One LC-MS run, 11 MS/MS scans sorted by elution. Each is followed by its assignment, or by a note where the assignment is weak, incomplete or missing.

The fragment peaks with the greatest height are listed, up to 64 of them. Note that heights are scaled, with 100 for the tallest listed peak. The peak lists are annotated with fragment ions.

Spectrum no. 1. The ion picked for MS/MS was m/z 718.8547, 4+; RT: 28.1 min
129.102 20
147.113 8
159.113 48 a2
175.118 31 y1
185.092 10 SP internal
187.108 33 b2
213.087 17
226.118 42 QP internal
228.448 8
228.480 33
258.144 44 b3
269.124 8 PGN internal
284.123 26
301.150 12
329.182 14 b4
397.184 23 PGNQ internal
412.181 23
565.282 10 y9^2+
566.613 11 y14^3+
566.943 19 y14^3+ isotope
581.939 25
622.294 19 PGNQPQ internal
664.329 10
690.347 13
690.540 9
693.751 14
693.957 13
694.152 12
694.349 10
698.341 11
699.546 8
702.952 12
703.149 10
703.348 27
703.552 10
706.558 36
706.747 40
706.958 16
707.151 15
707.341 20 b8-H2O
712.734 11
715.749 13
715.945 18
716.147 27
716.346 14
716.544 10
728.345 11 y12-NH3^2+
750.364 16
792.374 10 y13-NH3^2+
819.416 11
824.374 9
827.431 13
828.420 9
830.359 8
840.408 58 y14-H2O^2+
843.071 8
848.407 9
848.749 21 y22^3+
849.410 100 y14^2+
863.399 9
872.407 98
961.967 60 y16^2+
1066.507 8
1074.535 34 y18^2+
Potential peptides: {"SVAAPGNQPQPQPQQQSPEDDDRKVR": "90%"}
Modified residues: none
Chemical formula: C118H190N40O44
Theoretical neutral mass: 2871.3860 Da
Backbone bonds with an ion: 8 of 25
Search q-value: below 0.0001

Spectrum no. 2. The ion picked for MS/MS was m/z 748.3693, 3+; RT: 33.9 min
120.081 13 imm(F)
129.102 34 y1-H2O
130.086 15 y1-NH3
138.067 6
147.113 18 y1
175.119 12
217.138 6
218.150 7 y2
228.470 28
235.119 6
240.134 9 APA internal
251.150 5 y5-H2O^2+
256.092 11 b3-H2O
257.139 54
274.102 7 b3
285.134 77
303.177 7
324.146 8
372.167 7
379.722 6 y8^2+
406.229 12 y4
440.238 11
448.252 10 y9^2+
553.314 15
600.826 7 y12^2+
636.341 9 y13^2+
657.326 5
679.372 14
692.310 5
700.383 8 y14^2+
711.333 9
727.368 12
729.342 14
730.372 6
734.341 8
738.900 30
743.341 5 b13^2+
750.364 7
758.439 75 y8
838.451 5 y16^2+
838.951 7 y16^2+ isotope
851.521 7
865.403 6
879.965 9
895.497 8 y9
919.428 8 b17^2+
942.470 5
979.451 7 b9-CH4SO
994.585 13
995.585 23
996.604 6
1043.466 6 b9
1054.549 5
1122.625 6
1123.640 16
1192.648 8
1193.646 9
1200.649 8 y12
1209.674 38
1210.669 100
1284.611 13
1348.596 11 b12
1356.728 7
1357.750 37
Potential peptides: {"GSEFM(ox)FEKAPAHHPAAISTAK": "99%"}
Modified residues: oxidation on M5
Chemical formula: C100H151N27O30S
Theoretical neutral mass: 2242.0841 Da
Backbone bonds with an ion: 10 of 20
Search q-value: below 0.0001
Probably mixed in: HFSQGSALILHQR, 2+, precursor 747.40. Ions: y1 175.119, b2 285.134, y2 303.177, b3 372.167, y3 440.238, y11 1209.674, y12 1356.728

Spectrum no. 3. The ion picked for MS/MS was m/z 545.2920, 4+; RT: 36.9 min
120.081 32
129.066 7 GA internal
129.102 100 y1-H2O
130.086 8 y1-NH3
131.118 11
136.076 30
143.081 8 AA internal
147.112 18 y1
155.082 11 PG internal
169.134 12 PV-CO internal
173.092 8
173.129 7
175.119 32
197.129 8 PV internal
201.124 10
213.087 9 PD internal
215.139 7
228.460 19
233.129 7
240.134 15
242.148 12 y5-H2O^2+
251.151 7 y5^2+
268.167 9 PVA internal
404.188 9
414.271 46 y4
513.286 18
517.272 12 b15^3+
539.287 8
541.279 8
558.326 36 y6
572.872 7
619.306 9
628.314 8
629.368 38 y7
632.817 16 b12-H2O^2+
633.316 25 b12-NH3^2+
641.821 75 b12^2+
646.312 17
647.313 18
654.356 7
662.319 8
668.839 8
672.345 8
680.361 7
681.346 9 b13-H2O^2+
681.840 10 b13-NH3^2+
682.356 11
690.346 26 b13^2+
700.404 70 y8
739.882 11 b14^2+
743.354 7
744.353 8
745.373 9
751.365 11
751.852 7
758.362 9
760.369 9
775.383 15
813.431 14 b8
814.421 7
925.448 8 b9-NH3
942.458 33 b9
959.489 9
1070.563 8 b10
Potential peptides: {"QREGTGALEKPDPVAAGSPGLK": "99%"}
Modified residues: none
Chemical formula: C93H156N28O32
Theoretical neutral mass: 2177.1440 Da
Backbone bonds with an ion: 11 of 21
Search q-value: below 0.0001

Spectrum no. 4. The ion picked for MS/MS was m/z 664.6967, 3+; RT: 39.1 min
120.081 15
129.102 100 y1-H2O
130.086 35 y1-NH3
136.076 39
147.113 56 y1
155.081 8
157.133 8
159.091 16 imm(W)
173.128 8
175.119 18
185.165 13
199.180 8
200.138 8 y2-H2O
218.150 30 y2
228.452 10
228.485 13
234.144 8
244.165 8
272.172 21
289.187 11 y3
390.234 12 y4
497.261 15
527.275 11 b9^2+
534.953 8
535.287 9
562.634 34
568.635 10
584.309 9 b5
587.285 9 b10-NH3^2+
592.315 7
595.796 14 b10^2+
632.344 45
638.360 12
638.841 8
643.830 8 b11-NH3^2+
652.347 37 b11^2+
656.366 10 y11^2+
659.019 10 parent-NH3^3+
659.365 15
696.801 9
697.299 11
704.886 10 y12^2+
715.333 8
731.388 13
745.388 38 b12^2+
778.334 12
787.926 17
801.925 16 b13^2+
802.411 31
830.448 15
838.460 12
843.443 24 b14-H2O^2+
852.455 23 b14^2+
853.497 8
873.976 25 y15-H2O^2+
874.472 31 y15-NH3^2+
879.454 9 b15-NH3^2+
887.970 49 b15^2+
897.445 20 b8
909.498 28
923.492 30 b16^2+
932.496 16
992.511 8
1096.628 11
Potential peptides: {"ARENIPTDRHIWITAAK": "99%"}
Modified residues: none
Chemical formula: C88H142N28O25
Theoretical neutral mass: 1991.0701 Da
Backbone bonds with an ion: 11 of 16
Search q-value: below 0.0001

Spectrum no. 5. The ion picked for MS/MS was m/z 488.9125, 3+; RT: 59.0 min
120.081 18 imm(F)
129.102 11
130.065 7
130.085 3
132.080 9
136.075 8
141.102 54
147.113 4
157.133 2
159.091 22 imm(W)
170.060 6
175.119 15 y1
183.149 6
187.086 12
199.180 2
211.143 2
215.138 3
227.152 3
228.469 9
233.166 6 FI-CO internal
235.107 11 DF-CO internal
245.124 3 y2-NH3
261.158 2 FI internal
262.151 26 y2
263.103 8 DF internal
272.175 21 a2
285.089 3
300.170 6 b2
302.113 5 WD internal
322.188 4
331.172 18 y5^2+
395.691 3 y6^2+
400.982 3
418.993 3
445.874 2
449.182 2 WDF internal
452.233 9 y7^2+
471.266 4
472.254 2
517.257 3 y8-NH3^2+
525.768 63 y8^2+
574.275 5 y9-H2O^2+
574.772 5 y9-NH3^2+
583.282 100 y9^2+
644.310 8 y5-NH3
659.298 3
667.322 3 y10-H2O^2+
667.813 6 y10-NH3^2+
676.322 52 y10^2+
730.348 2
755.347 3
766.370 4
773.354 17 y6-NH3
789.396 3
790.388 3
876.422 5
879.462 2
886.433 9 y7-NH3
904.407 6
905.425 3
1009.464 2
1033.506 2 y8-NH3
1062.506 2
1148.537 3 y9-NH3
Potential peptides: {"LWDFIENRESR": "99%"}
Modified residues: none
Chemical formula: C65H97N19O20
Theoretical neutral mass: 1463.7157 Da
Backbone bonds with an ion: 8 of 10
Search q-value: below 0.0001

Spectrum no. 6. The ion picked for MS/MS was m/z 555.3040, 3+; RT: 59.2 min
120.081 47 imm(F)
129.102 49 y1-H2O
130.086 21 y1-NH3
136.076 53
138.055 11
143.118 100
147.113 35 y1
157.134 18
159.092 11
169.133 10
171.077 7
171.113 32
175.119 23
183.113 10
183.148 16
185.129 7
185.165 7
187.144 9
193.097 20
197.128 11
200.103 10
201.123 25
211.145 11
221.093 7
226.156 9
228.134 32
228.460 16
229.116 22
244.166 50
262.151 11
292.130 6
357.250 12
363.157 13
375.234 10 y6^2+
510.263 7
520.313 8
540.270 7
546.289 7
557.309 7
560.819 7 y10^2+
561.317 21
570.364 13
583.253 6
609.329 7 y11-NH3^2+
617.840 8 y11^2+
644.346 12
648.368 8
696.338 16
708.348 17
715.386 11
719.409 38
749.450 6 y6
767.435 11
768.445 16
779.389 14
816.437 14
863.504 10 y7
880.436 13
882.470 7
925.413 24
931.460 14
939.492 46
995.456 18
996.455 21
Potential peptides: {"QSTLNSGLNFKDVLK": "90%"}
Modified residues: none
Chemical formula: C73H122N20O24
Theoretical neutral mass: 1662.8941 Da
Backbone bonds with an ion: 5 of 14
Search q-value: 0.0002
Probably mixed in: LDTAM(ox)WLSR, 2+, precursor 554.78. Ions: y1 175.119, b2 229.116, y2 262.151, y4 561.317, y5 708.348, y6 779.389, y7 880.436, y8 995.456

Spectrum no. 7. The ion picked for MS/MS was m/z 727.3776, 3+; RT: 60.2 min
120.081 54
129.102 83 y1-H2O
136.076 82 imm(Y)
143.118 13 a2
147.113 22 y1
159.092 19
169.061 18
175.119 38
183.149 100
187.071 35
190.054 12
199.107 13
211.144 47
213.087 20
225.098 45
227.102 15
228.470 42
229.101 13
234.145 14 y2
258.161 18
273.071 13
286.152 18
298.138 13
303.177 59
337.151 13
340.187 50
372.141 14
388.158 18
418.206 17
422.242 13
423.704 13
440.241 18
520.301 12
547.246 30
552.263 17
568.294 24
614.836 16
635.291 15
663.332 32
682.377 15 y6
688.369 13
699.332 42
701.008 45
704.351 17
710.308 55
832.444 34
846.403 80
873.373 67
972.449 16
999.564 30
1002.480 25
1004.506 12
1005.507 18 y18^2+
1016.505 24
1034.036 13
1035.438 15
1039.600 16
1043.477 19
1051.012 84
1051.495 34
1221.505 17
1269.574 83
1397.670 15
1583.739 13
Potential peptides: {"IGDVVRINSDDSNLYLTASK": "90%"}
Modified residues: none
Chemical formula: C93H154N26O34
Theoretical neutral mass: 2179.1121 Da
Backbone bonds with an ion: 4 of 19
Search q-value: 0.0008

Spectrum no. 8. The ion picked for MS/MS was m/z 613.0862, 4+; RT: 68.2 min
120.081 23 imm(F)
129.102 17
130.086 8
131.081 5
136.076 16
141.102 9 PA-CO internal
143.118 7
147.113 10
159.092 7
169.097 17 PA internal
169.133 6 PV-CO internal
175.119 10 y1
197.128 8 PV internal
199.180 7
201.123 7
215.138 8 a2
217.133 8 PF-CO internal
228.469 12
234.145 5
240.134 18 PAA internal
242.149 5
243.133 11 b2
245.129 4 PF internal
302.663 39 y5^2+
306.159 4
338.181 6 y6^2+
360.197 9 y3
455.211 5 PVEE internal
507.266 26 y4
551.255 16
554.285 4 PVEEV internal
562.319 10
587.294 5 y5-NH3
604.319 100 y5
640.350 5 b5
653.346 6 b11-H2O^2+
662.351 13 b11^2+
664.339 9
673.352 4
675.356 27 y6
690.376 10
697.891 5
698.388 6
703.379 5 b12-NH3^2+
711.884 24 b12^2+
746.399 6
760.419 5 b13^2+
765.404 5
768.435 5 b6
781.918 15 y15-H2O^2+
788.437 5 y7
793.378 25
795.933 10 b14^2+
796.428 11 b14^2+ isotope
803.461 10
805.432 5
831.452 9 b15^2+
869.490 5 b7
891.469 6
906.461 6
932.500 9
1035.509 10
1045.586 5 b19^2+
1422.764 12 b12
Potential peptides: {"LEFLHKTPVEEVPAAIAPFQGR": "99%"}
Modified residues: none
Chemical formula: C114H177N29O31
Theoretical neutral mass: 2448.3165 Da
Backbone bonds with an ion: 14 of 21
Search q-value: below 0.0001

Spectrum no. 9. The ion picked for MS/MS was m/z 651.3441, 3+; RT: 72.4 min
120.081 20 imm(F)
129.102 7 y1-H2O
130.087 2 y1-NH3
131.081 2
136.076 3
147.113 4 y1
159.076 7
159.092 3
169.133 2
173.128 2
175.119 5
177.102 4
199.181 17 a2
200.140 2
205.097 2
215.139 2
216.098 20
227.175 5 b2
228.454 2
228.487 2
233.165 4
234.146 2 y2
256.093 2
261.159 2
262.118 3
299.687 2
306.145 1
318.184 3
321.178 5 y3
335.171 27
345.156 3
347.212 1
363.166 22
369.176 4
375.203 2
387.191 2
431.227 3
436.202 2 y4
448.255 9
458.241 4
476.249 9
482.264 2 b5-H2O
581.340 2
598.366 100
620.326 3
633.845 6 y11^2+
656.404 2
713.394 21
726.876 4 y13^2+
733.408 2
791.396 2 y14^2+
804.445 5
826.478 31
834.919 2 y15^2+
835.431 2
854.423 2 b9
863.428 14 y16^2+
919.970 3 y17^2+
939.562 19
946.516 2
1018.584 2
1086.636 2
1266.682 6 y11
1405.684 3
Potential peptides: {"ILGSEGEPAFRFLVDSSK": "99%"}
Modified residues: none
Chemical formula: C88H138N22O28
Theoretical neutral mass: 1951.0051 Da
Backbone bonds with an ion: 11 of 17
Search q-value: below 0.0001

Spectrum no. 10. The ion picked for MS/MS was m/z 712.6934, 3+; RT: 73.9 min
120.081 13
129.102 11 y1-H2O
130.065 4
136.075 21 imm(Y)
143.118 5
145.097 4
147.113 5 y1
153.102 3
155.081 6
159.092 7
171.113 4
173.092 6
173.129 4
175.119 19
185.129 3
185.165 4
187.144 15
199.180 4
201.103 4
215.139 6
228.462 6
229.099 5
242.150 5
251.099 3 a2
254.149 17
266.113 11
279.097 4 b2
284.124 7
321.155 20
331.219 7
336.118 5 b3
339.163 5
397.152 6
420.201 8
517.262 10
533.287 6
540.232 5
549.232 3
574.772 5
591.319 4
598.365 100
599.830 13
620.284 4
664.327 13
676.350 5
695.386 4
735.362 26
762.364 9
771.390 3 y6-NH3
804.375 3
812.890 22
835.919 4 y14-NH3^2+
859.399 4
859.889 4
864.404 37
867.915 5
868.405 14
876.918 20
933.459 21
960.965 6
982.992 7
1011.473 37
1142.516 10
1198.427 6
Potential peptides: {"YDGLQQQLSSVERELENK": "60%"}
Probably mixed in: EGPMFEAMIMNR, 2+, precursor 713.32. Ions: y1 175.119, b3 284.124, y3 420.201, y4 533.287, y5 664.327, y6 735.362, y7 864.404, y8 1011.473, y9 1142.516

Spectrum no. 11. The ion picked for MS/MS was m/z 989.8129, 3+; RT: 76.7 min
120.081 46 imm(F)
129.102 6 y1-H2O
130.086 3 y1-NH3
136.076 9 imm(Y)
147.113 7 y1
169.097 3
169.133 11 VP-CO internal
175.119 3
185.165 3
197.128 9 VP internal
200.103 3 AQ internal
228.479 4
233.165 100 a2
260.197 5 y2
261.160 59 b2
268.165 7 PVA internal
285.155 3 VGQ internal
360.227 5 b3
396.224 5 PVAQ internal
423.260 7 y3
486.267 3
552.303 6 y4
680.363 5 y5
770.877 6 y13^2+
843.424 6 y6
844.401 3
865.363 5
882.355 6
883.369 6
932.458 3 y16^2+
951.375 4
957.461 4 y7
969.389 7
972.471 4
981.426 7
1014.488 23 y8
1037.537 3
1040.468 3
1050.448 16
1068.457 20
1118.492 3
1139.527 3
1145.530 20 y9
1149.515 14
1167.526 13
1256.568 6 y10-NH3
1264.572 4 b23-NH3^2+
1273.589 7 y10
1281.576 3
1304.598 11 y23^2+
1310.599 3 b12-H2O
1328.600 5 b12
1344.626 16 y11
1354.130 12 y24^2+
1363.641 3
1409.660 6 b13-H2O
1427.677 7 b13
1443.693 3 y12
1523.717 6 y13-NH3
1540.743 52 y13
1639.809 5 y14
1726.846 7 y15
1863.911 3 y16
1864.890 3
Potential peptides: {"FIVGQDEDSLHSVPVAQMGNYQEYLK": "99%"}
Modified residues: none
Chemical formula: C132H199N33O43S
Theoretical neutral mass: 2966.4120 Da
Backbone bonds with an ion: 18 of 25
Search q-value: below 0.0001

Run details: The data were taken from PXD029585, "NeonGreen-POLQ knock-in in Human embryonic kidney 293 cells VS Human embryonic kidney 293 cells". The sample is from Homo sapiens. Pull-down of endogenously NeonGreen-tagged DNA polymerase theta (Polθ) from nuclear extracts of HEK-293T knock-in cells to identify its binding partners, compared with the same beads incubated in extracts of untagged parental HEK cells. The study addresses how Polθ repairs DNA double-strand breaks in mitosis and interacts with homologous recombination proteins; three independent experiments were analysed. The sample: strain: HEK-293T; material: nuclear extract; extract: mNeonGreen-Trap immunoprecipitation. Proteins were proteolysed with trypsin. Mass spectrometer: Orbitrap Exploris 480. Fragmentation method: HCD.